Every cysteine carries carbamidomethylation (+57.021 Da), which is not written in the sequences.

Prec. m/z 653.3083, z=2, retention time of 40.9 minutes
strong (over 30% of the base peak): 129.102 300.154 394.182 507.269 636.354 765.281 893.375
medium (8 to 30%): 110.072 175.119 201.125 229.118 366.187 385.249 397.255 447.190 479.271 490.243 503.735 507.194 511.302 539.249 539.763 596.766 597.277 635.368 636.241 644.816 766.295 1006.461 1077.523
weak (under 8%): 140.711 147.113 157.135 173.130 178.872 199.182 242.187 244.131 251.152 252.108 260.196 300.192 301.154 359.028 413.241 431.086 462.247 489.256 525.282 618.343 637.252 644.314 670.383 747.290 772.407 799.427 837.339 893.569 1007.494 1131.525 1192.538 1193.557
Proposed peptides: {"IDALKEEGCDR": "99%"}
Mods: only the fixed ones
Molecular formula: C52H88N16O21S
Calculated monoisotopic mass: 1304.6031 Da
Precursor error: -0.8 ppm
Share of listed intensity explained: 43%
Cleavages seen: 8 of 10
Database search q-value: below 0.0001
Neutral mass: 1304.602 Da
Stretches of unproven order: G8-D10
Peak identities:
  175.12 y(1)
  201.13 a(2)
  229.12 b(2)
  242.19 int(LK)
  300.15 b(3)
  413.24 b(4)
  447.19 y(7)++
  503.74 y(8)++
  507.19 y(4)
  539.25 y(9)++
  596.77 y(10)++
  636.24 y(5)
  644.31 precursor-H2O++
  644.82 precursor-H2O++ isotope
  670.38 b(6)
  765.28 y(6)
  799.43 b(7)
  893.38 y(7)
  1006.46 y(8)
  1192.54 y(10)

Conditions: Cleaved with trypsin. Which instrument and fragmentation? Orbitrap Exploris 480 and HCD.